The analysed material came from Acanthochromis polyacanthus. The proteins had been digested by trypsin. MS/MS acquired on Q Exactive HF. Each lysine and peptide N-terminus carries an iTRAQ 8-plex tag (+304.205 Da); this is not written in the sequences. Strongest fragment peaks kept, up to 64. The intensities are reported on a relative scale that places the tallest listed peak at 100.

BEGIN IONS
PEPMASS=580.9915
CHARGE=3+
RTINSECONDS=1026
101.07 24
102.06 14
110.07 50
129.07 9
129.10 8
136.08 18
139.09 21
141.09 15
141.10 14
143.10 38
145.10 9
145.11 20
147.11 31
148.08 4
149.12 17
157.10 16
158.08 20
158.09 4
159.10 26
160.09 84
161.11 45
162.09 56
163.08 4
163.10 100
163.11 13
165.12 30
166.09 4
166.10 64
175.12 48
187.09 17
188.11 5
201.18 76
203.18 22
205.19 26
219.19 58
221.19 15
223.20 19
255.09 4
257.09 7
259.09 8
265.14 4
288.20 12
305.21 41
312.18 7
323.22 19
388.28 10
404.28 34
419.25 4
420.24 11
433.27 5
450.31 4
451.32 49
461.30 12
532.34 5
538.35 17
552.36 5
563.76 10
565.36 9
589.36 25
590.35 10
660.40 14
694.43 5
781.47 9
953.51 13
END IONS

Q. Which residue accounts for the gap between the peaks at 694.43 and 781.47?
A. For a gap of 87.04, the match is serine (S), with residue mass 87.03.

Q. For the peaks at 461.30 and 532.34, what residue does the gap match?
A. The gap equals 71.04 and corresponds to alanine (A), which has a residue mass of 71.04.

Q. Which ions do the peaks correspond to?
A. 101.07 imm Q, 110.07 imm H, 148.08 y2-NH3++, 158.09 y1-NH3, 175.12 y1, 312.18 y2, 404.28 b1, 461.30 b2, 532.34 b3, 538.35 y4, 589.36 b4, 660.40 b5, 694.43 y6, 781.47 y7, 953.51 y9

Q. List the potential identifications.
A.
  VGAGAQGDSGVLLHR (0.99)

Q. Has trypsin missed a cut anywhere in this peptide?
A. The peptide contains none.

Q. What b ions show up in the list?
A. b1, b2, b3, b4 and b5.

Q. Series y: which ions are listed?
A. y1, y2, y4, y6, y7 and y9.